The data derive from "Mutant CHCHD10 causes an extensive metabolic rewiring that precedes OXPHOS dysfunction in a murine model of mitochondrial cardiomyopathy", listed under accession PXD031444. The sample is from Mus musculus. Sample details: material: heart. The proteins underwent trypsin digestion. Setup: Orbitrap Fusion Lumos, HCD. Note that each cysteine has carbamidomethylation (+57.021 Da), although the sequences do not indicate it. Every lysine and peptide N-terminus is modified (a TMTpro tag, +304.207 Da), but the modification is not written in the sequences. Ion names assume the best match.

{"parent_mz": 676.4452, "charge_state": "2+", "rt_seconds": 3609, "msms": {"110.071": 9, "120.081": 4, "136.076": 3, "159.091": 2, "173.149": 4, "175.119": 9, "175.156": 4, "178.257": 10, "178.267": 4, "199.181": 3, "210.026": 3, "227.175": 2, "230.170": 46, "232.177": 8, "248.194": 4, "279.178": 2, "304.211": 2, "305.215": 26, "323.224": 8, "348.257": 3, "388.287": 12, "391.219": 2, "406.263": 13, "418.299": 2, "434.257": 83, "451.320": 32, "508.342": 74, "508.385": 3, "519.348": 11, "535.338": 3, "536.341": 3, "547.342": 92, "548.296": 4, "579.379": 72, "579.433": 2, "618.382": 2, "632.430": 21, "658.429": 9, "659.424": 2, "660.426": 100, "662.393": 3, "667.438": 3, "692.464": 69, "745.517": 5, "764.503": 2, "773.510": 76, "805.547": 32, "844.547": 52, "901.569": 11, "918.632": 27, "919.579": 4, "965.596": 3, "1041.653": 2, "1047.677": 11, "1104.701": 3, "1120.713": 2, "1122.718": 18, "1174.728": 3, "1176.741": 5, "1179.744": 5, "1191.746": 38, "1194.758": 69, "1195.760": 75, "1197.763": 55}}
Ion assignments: 451.32: y1, 508.34: y2, 579.38: y3, 692.46: y4, 805.55: y5, 918.63: y6, 434.26: b1, 547.34: b2, 660.43: b3, 773.51: b4, 844.55: b5, 901.57: b6, 406.26: a1, 519.35: a2, 632.43: a3, 745.52: a4, 667.44: parent-H2O++, 199.18: int LI-CO, 227.18: int LI, 305.22: whole tag
Putative IDs:
1. ELILAGK, probability 0.95
2. ELLLAGK, probability 0.05
These differ only by I and L, which have the same mass.
PTMs: only the fixed ones | Calculated mass: 1350.8732 Da | Precursor error: +2.0 ppm | Intensity explained: 63% | Cleavages seen: 6 of 6 | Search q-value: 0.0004 | Measured neutral mass: 1350.876 Da